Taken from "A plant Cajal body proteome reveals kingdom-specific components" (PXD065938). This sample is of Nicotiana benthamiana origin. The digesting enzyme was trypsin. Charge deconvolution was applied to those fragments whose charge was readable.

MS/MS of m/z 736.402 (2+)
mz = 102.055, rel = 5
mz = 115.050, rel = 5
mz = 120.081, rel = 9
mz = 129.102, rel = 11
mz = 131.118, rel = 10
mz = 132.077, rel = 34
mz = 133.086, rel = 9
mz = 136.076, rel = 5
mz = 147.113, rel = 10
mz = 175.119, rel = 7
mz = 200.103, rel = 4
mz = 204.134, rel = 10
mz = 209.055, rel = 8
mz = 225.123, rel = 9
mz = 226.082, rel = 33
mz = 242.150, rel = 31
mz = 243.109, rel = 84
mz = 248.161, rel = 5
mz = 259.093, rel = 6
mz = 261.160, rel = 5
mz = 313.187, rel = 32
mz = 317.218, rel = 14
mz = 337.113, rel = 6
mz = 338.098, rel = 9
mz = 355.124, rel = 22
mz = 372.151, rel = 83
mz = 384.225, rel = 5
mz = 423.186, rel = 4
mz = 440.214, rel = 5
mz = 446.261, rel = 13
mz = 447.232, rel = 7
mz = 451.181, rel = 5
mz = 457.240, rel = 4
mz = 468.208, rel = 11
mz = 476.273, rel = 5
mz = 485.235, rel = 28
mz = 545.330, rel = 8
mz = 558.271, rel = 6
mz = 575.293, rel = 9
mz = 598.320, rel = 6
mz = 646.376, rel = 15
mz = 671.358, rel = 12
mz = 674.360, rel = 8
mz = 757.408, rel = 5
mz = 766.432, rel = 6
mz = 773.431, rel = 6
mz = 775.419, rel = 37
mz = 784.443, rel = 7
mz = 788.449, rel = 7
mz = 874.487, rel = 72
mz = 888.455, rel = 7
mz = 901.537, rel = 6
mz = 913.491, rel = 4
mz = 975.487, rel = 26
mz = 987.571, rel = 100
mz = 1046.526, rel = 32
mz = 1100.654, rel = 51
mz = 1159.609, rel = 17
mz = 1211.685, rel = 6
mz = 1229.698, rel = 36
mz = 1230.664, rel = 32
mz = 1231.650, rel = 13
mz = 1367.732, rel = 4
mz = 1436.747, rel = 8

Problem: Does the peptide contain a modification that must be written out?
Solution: The answer is no.

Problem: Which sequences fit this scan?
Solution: NQEIIVETVELGK - very high, 99%

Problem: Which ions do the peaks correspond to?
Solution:
| m/z | ion |
|---|---|
| 102.055 | immonium E |
| 129.102 | y1-H2O |
| 147.113 | y1 |
| 204.134 | y2 |
| 226.082 | b2-NH3 |
| 243.109 | b2 |
| 317.218 | y3 |
| 355.124 | b3-NH3 |
| 372.151 | b3 |
| 446.261 | y4 |
| 457.240 | a4 |
| 468.208 | b4-NH3 |
| 485.235 | b4 |
| 545.330 | y5 |
| 598.320 | b5 |
| 646.376 | y6 |
| 757.408 | y7-H2O |
| 775.419 | y7 |
| 874.487 | y8 |
| 987.571 | y9 |
| 1100.654 | y10 |
| 1211.685 | y11-H2O |
| 1229.698 | y11 |

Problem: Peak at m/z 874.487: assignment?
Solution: You are looking at y8 at m/z 874.487, which corresponds to the last 8 residues (VETVELGK), charge 1+.